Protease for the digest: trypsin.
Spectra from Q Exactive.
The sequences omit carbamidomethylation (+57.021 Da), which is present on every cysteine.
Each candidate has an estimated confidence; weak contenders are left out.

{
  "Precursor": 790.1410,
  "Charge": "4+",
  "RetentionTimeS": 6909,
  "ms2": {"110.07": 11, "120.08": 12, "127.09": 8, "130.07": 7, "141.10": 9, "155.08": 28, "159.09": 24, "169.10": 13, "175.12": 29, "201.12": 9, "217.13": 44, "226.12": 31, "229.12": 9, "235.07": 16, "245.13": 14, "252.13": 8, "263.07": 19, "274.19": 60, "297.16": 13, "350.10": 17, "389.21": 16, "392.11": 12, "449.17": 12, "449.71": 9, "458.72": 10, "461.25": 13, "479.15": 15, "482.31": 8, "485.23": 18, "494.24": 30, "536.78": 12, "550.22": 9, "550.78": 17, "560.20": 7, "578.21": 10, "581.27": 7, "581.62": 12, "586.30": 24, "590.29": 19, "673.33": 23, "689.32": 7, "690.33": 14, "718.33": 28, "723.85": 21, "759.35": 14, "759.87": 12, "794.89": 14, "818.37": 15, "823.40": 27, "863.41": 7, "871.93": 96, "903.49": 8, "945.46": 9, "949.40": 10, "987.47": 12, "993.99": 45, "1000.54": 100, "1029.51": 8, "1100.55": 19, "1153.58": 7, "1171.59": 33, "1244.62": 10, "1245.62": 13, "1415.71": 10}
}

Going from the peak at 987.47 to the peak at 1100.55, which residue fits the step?
Spacing 113.08 -> leucine or isoleucine (L/I), residue mass 113.08.

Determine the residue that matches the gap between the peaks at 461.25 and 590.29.
The distance between the peaks is 129.04, which fits the residue mass of glutamate (E), 129.04.

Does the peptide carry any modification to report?
Negative.

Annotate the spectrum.
110.07 immonium H | 120.08 immonium F | 127.09 PG-CO internal | 141.10 AP-CO internal | 155.08 PG internal | 169.10 AP internal | 175.12 y1 | 201.12 a2 | 217.13 PF-CO internal | 226.12 PGA internal | 229.12 b2 | 245.13 PF internal | 297.16 PGAA internal | 449.71 b8-H2O++ | 458.72 b8++ | 461.25 y5 | 485.23 b9-H2O++ | 494.24 b9++ | 550.78 b10++ | 581.27 b5 | 581.62 y19+++ | 586.30 b11++ | 590.29 y6 | 673.33 y14++ | 718.33 b6 | 723.85 y15++ | 794.89 y17++ | 823.40 y18++ | 863.41 y19-NH3++ | 871.93 y19++ | 945.46 y20++ | 987.47 b9 | 993.99 y21++ | 1029.51 y22++ | 1100.55 b10 | 1153.58 b11-H2O | 1171.59 b11 | 1415.71 b13

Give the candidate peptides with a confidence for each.
  VETHNHPTAIAPFPGAATGAGGEIRDEGATGR [very strong, 99%]
Apparently also in the isolation window: VSM(ox)DEPGSGTLVDVR (2+, m/z 789.38): 274.19 y2 | 389.21 y3 | 449.17 b4 | 578.21 b5 | 903.49 y9 | 1000.54 y10 | 1244.62 y12